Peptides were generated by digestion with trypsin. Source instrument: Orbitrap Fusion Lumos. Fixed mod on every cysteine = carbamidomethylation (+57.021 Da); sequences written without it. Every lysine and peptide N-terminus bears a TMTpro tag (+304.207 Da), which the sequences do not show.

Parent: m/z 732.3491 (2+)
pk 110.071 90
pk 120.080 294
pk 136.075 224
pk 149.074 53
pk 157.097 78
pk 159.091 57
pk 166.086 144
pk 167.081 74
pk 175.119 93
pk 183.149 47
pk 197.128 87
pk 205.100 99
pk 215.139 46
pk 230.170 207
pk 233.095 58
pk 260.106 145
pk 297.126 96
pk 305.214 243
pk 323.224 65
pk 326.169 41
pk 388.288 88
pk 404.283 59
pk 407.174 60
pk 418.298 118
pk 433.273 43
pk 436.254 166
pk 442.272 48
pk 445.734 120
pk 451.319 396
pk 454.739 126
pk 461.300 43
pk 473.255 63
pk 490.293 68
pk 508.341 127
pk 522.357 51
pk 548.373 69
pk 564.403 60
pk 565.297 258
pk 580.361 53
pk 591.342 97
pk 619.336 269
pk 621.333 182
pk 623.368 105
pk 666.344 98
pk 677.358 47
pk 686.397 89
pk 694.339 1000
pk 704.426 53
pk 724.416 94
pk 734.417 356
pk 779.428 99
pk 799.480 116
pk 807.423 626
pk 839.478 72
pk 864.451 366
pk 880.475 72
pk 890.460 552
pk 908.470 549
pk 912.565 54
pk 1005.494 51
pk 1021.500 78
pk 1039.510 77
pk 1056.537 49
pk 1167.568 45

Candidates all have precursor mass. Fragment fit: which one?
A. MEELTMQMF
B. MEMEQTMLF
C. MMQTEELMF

MEELTMQMF, choice A.

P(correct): 99%
Fragment annotation: 166.086 (y1), 297.126 (y2), 436.254 (b1), 565.297 (b2), 694.339 (b3), 807.423 (b4), 908.470 (b5), 1039.510 (b6), 1167.568 (b7), 407.174 (y3-H2O), 890.460 (b5-H2O), 1021.500 (b6-H2O), 666.344 (a3), 779.428 (a4), 880.475 (a5), 197.128 (int LT-H2O), 205.100 (int TM-CO), 215.139 (int LT), 233.095 (int TM), 260.106 (int MQ), 120.080 (imm F), 305.214 (cleaved tag)